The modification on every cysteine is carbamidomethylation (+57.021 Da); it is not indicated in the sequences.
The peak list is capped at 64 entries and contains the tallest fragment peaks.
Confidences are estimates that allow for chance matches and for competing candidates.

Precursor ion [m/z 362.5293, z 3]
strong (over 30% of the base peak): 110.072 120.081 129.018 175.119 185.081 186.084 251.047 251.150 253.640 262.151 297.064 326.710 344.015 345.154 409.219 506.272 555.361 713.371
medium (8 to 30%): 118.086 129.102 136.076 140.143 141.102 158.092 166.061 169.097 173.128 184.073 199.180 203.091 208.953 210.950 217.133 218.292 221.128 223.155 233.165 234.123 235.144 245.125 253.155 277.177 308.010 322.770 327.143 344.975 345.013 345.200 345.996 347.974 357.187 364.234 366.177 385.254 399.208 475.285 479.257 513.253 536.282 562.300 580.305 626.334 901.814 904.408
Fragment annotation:
H immonium: 110.072
F immonium: 120.081
y1-17: 158.092
y1: 175.119
a2: 223.155
y2-17: 245.125
b2: 251.150
y4^2+: 253.640
y2: 262.151
b3: 364.234
internal HID: 366.177
y3: 409.219
b4: 479.257
y4: 506.272
b5-18: 562.300
b5: 580.305
Possible sequences:
#1 IHIDTPFSR | 99%
Modified residues: none
Theoretical neutral mass: 1084.5665 Da
Precursor error: -0.4 ppm
Backbone bonds with an ion: 7 of 8
Probably mixed in: FLLSLNSHR, charge 3, m/z 362.87; its peaks: y3 399.208, y4 513.253, y5 626.334, y6 713.371

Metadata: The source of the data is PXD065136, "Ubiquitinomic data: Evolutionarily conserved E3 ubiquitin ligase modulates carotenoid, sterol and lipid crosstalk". Material from Phaffia rhodozyma was analysed. Sample details: strain: CBS 6938; material: cells; time: 12 h culture; extract: K-ε-GG ubiquitin remnant peptide enrichment. Proteolytic enzyme: trypsin. Fragmentation: HCD; instrument: Q Exactive HF-X.